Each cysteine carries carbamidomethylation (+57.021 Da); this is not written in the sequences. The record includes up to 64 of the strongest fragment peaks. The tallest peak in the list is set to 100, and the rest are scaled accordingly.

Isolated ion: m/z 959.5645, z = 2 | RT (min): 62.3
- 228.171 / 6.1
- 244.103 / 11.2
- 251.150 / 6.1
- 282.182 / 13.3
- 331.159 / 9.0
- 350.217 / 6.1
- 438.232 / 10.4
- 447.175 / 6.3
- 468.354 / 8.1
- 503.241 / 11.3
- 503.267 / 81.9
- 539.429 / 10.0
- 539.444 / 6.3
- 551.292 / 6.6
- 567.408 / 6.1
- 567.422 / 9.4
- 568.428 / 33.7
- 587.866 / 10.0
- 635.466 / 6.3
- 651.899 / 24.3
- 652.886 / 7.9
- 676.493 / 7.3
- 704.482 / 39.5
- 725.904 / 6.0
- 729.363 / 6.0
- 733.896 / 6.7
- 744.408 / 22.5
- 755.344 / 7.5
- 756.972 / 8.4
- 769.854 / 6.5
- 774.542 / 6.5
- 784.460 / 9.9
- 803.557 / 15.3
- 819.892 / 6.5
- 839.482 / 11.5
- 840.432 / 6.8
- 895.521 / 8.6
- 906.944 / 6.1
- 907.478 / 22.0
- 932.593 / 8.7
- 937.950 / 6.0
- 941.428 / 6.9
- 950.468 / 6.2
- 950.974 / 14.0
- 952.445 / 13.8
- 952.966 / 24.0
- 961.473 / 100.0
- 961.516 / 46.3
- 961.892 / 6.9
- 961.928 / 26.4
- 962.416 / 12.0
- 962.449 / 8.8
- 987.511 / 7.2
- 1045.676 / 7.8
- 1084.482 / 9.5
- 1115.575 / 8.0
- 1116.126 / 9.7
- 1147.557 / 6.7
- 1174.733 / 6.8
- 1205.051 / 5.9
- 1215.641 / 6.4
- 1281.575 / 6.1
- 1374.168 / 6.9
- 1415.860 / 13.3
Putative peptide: KLLLVHVELEQIPVCK, probability 99%
Modified residues: only the fixed ones | Chemical formula: C88H152N22O23S | Monoisotopic mass: 1917.1121 Da | Mass error: +1.2 ppm | Matched intensity: 35% | Backbone bonds with an ion: 11 of 15 | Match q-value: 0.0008 | Termini: one end was not made by the enzyme | Order taken from the database: V14-K16
Annotated peaks:
  503.267 y4
  704.482 b6
  651.899 b11^2
  744.408 y6
  803.557 b7
  1415.860 b12
  539.429 a5
  587.866 b10^2
  567.422 b5
  932.593 b8
  895.521 y15^2
  756.972 b13^2
  468.354 b4
  1115.575 y9
  1045.676 b9
  676.493 a6
  1174.733 b10
  350.217 internal LVH
  725.904 y12^2

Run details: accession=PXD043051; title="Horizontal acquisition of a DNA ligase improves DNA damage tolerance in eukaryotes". The sample was obtained from Adineta vaga. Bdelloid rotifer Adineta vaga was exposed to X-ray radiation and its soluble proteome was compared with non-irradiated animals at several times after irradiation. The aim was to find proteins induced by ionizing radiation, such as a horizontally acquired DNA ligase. Conditions of this sample: material: whole animal soluble protein extract. Enzymatic digestion was performed using trypsin. Spectra were acquired on timsTOF Pro.